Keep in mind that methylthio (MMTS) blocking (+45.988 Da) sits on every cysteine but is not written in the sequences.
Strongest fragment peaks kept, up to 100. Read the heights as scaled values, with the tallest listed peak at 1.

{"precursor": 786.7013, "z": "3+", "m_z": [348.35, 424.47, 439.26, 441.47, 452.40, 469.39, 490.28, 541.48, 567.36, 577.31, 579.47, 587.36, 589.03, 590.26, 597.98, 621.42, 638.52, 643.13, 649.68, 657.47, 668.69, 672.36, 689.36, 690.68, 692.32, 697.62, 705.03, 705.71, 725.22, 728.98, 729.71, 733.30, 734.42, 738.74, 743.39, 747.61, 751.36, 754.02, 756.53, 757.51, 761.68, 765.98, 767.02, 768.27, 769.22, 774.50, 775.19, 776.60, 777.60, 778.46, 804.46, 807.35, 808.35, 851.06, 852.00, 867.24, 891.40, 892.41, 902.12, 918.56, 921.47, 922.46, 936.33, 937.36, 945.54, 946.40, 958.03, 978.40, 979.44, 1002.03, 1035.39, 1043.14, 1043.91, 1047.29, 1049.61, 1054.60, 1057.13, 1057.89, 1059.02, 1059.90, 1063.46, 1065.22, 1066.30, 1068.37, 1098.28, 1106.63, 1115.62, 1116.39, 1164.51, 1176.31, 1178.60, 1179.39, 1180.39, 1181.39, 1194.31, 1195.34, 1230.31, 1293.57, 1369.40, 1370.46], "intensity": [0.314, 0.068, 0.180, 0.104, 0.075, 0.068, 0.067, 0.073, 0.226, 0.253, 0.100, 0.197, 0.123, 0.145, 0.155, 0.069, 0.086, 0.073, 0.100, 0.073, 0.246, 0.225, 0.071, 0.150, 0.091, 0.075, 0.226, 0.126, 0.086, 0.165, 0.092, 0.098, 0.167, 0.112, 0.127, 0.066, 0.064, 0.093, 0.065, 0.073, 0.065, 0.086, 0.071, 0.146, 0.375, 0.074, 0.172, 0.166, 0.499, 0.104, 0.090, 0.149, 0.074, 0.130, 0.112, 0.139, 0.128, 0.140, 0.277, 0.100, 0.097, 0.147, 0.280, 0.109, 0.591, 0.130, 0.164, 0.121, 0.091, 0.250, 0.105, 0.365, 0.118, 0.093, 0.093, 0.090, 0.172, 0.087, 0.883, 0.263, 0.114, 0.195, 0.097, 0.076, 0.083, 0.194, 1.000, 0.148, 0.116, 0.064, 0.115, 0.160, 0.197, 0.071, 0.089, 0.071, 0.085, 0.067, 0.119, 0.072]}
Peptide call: KLNLSTFSSGEEEEDDSKQSK (99%)
Modifications: none
Monoisotopic mass: 2357.0870 Da
Error: -2.1 ppm
Protein: LEM domain-containing protein (BEMITA_LOCUS11090, A0A9P0G4M6)
Species: Bemisia tabaci
Precursor neutral mass: 2357.082 Da
What each peak is:
ion	m/z
b_4	469.39
y_4	490.28
y_5	577.31
y_10++	597.98
b_6	657.47
y_12++	690.68
y_6	692.32
y_13++	734.42
b_14++	776.60
y_14++	777.60
b_7	804.46
y_7	807.35
y_7 M+1	808.35
b_8 or b_16++	891.40
y_16++	902.12
y_8	936.33
y_8 M+1	937.36
y_17++	945.54
b_9	978.40
b_9 M+1	979.44
y_18++	1002.03
b_10	1035.39
y_19++	1059.02
y_9	1065.22
y_9 M+1	1066.30
b_20++ or y_20-H2O++	1106.63
y_20++	1115.62
b_11	1164.51
y_10	1194.31
y_10 M+1	1195.34
b_12	1293.57

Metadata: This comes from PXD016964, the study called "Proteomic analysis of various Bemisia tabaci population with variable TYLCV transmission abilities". The sample was taken from Bemisia tabaci. Conditions of this sample: material: whole adult insects; medium: cotton seedlings. Proteolytic enzyme: trypsin. Source instrument: LTQ Orbitrap Velos. Low-resolution MS/MS; allow 0.5 m/z on fragment masses.